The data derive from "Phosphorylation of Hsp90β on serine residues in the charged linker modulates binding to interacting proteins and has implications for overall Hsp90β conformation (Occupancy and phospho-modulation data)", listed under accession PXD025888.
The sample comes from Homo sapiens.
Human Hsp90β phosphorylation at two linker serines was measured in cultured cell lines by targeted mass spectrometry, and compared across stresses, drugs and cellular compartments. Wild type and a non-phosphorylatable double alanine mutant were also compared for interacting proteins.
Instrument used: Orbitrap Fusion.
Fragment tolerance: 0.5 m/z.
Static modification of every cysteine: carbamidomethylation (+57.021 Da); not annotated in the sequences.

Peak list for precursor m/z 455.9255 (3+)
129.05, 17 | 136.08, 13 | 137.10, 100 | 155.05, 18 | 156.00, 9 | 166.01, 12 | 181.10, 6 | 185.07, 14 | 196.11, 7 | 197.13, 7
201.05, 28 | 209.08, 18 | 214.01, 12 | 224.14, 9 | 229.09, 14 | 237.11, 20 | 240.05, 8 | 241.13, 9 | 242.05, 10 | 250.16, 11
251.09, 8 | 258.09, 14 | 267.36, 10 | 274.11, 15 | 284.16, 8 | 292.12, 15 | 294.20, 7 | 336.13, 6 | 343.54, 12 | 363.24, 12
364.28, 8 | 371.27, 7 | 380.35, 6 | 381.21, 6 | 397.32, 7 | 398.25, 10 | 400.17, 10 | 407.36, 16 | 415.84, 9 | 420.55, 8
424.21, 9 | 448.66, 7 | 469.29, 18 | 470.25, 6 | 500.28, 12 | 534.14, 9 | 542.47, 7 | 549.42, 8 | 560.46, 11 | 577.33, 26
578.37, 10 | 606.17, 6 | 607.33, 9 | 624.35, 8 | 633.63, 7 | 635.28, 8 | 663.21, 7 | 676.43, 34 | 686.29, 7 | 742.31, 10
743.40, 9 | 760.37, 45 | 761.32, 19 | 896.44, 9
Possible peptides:
1. VEQLK[Label:13C(6)15N(2)]PYHAHK[Label:13C(6)15N(2)], probability 0.99
Modified residues: a heavy SILAC label on K5 and a heavy SILAC label on K11 | Elemental formula: C50[13C]12H96N14[15N]4O16 | Calculated mass: 1364.7536 Da | Precursor error: +0.8 ppm | Backbone bonds with an ion: 8 of 10 | From protein: Cytokine-like nuclear factor N-PAC (GLYR1, Q49A26) | Location: 57-67
Matched peaks:
immonium Y: 136.08
y1-H2O: 137.10
y1: 155.05
a2: 201.05
b2: 229.09
y2-H2O: 274.11
y2: 292.12
y3: 363.24
y7++: 448.66
b4: 470.25
y4: 500.28
y5: 663.21
y6: 760.37
y6 13C: 761.32
y7: 896.44